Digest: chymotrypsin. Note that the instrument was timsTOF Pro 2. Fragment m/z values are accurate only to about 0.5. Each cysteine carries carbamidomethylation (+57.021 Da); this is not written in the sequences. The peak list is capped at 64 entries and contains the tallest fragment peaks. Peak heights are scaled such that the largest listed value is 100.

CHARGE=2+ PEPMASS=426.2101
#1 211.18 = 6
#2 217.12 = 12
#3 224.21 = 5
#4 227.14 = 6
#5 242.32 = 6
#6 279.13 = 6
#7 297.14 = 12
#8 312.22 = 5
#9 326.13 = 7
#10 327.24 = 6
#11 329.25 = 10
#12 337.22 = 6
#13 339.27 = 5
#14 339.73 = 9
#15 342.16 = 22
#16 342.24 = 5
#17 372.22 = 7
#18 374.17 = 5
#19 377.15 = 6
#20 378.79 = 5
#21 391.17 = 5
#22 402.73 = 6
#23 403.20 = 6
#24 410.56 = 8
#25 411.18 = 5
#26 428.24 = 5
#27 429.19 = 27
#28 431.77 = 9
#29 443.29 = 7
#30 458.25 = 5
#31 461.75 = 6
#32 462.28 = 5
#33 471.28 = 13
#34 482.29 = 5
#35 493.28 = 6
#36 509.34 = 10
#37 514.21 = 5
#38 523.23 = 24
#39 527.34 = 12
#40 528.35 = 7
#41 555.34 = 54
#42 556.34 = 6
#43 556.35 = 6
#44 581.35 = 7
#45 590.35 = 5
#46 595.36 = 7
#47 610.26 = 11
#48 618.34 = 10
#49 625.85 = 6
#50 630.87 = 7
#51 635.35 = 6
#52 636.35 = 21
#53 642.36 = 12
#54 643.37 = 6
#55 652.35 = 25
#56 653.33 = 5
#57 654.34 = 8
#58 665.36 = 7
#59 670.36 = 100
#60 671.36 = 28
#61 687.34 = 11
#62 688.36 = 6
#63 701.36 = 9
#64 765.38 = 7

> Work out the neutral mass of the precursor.
Applying (m/z − 1.00728) × 2 yields 850.406 Da.

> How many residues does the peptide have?
7 residues long.

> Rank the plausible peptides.
KLSPEDY
Probability correct: 95%

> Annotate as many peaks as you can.
b6 at 670.36; b5 at 555.34; b6+i at 671.36; b6-H2O at 652.35; y4 at 523.23; y2 at 297.14; a5 at 527.34; a6 at 642.36; y5 at 610.26; b3 at 329.25; y2-H2O at 279.13; b2 at 242.32; b5+i at 556.34; b2-H2O at 224.21; b3-NH3 at 312.22